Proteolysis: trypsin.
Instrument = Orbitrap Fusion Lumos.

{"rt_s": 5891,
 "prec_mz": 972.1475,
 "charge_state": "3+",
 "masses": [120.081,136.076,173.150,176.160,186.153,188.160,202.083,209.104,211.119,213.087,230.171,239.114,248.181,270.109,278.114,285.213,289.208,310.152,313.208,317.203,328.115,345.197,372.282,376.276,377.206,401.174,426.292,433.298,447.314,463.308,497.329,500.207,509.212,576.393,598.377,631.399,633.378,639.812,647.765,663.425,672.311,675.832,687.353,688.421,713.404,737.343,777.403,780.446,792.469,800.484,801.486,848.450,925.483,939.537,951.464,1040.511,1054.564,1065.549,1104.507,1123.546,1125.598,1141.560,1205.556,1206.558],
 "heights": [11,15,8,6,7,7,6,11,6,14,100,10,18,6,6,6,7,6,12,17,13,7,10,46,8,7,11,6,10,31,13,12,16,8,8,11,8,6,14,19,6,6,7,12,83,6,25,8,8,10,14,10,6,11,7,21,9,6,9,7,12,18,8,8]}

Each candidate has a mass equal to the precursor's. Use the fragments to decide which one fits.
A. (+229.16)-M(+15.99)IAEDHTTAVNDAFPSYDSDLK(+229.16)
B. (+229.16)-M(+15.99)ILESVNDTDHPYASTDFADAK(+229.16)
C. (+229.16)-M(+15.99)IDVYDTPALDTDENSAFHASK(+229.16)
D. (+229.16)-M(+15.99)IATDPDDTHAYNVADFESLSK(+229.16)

Candidate D: (+229.16)-M(+15.99)IATDPDDTHAYNVADFESLSK(+229.16). b and y ion matches: 2 for A, 5 for B, 3 for C and 12 for D.

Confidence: very strong, 99%
Fragment matches:
m/z 230.171: cleaved tag
m/z 713.404: b(5)-CH4SO
m/z 376.276: y(1)
m/z 463.308: y(2)
m/z 777.403: b(5)
m/z 1040.511: b(8)-CH4SO
m/z 663.425: y(4)
m/z 1141.560: b(9)-CH4SO
m/z 136.076: immonium Y
m/z 497.329: b(3)-CH4SO
m/z 328.115: internal DPD
m/z 1125.598: y(8)
m/z 939.537: y(6)
m/z 426.292: b(2)-CH4SO
m/z 120.081: immonium F
m/z 1104.507: b(8)
m/z 1054.564: y(7)
m/z 1206.558: b(9) M+1
m/z 598.377: b(4)-CH4SO
m/z 576.393: y(3)
m/z 1205.556: b(9)
m/z 377.206: b(1)
m/z 792.469: y(5)
m/z 925.483: b(7)-CH4SO
m/z 310.152: internal THA
Likely interfering peptide: (+229.16)-SPASDTYIVFGEAK(+229.16) [z=2] - y(2) 447.314, y(4) 633.378, b(5) 687.353, y(5) 780.446, b(7) 951.464